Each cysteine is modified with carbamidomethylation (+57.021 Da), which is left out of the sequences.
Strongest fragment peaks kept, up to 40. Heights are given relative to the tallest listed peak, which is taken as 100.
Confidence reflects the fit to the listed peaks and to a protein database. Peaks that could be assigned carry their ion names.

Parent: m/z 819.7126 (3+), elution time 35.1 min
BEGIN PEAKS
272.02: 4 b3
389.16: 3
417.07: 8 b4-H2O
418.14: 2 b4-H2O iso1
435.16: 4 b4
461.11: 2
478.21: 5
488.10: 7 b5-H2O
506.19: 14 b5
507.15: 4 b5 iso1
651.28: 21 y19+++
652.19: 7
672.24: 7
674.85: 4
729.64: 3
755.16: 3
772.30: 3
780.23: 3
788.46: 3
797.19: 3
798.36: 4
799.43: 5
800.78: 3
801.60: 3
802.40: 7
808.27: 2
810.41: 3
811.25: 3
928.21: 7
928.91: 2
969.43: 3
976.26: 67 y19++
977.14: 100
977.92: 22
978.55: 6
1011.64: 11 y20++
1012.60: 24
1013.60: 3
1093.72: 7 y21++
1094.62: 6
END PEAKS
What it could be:
1. EAAYAPPASGN[Deamidated]QNHPGM[Oxidation]YPVSGPK 30%
2. EAAYAPPASGNQN[Deamidated]HPGM[Oxidation]YPVSGPK 20%
3. EAAYAPPASGNQN[Deamidated]HP[Oxidation]GMYPVSGPK 15%
4. EAAYAPPASGNQ[Deamidated]NHPGM[Oxidation]YPVSGPK 10%
The peaks do not settle the modification site.
Precursor neutral mass: 2456.116 Da

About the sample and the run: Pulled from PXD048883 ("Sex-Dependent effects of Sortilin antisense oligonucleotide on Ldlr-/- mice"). Organism: Mus musculus. Conditions of this sample: material: aortic arch; genotype: Ldlr knockout; medium: high-fat diet; time: 15 weeks of treatment; treatment: control antisense oligonucleotide (ASO-CT). Peptides were generated by digestion with trypsin. Spectra from Orbitrap Fusion Lumos, fragmentation method CID. Fragments were measured at unit resolution, so match them within 0.5 m/z.